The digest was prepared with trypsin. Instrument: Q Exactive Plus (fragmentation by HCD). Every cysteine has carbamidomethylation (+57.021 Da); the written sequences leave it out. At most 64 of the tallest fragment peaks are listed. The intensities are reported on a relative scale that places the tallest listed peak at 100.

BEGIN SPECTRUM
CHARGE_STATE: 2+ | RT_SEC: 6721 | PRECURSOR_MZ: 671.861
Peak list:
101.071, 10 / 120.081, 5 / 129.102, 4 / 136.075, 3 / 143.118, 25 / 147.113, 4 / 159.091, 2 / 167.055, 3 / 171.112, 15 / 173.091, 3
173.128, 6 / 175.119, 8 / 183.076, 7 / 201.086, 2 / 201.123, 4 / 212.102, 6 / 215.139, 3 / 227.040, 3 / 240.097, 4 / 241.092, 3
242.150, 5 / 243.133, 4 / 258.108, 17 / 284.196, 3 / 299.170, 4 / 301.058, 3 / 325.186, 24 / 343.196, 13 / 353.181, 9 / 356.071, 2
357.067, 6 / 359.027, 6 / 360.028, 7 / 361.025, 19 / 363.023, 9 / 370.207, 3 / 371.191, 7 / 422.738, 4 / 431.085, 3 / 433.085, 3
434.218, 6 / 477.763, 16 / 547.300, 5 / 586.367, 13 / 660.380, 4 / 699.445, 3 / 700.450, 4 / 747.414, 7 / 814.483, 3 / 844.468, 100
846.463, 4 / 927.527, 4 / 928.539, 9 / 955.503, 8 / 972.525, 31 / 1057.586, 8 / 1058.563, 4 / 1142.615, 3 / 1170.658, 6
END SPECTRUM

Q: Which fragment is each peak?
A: 175.119 (y1); 434.218 (y3); 547.300 (y4); 660.380 (y5); 747.414 (y6); 844.468 (y7); 422.738 (y7²⁺); 972.525 (y8); 201.086 (b2); 258.108 (b3); 371.191 (b4); 955.503 (y8-NH3); 477.763 (y8-H2O²⁺); 183.076 (b2-H2O); 240.097 (b3-H2O); 353.181 (b4-H2O); 173.091 (a2); 343.196 (a4); 143.118 (internal GI-CO); 171.112 (internal GI); 173.128 (internal SL-CO); 201.123 (internal SL); 242.150 (internal IQ); 299.170 (internal GIQ); 370.207 (internal AGIQ); 101.071 (immonium Q)

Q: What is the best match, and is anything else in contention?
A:
1. EAGIQPSLLCVR: confident

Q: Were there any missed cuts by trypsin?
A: Missed cleavages: none.